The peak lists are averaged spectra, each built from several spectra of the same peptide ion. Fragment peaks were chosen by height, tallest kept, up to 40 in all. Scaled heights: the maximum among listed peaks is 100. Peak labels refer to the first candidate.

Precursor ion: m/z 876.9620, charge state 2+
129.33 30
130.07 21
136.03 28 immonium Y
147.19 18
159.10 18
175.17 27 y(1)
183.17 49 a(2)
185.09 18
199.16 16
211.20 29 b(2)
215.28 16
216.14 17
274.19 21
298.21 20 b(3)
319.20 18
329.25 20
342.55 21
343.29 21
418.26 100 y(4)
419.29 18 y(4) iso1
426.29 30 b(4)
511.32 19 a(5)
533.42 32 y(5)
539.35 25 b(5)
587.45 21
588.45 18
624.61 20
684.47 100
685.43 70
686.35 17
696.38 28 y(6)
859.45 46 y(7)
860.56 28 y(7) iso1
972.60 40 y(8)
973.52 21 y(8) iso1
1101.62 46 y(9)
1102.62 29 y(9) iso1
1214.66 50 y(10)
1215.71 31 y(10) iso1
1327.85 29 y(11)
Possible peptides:
1) PLSQLLEIYYN[Deamidated]SVGR: very high
Elemental formula: C80H125N19O25
Monoisotopic mass: 1751.9094 Da
Residues whose order the peaks leave open: P1-L2, S12-G14

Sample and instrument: This one is from Zea mays. Fragmentation mode: HCD. Fragment masses are of low resolution, good to about 0.5 m/z.